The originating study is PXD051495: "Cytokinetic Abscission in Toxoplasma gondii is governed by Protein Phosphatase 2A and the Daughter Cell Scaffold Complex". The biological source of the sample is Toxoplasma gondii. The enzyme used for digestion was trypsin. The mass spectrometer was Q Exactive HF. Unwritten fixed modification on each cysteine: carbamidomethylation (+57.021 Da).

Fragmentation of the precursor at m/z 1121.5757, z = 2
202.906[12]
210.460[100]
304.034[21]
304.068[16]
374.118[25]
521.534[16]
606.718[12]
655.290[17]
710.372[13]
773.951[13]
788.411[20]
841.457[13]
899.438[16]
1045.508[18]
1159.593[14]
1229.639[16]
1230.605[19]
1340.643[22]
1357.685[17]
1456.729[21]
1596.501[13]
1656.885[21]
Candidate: EDEIVSLVQALEQGLDQVEK 0.90
PTMs: none
Molecular formula: C96H160N24O37
Calculated monoisotopic mass: 2241.1376 Da
Error: -0.3 ppm
Bond coverage: 6 of 19
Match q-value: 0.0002
Order not fixed by the main ion series: E1-E3, I4-V5, S6-V8, A10-L11, E12-Q13, G14-K20
Fragment assignments: b3 374.118, b6-H2O 655.290, y7 788.411, y8-NH3 899.438, y9 1045.508, y11 1229.639, y12-NH3 1340.643, y12 1357.685, y15 1656.885